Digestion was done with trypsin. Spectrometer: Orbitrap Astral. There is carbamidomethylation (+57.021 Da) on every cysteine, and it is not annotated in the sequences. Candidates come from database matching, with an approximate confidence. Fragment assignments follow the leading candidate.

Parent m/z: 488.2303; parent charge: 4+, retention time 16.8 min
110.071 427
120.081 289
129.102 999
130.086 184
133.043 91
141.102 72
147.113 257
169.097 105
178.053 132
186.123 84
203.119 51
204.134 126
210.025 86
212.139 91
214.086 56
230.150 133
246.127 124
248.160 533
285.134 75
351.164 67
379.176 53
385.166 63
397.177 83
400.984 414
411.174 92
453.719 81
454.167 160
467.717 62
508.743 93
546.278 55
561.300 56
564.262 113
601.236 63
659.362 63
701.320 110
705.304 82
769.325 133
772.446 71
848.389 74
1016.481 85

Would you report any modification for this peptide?
Yes. Modification(s): oxidation on M4.

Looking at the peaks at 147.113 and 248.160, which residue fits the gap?
The separation is 101.047, consistent with threonine (T) at residue mass 101.048.

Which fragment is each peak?
Imm-H 110.071 | Imm-F 120.081 | y_1-H2O 129.102 | y_1-NH3 130.086 | Imm-C(cam) 133.043 | PA-CO internal 141.102 | y_1 147.113 | PA internal 169.097 | b_2-H2O 212.139 | b_2 230.150 | y_2 248.160 | FH internal 285.134 | y_6++ 351.164 | b_6++ 411.174 | HNSD internal 454.167 | b_7++ 467.717 | y_9++ 508.743 | y_5 564.262 | y_6 701.320 | y_7 848.389 | y_9 1016.481

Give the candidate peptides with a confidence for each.
TKFM(+15.99)HCLPAFHNSDTK
Confidence: confident, 99%

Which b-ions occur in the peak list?
b2, b6 and b7.

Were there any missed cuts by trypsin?
Yes, 1; the enzyme did not cut after K2.

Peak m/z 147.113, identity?
m/z 147.113 is identified as y_1, representing the last residue (K), charge 1+.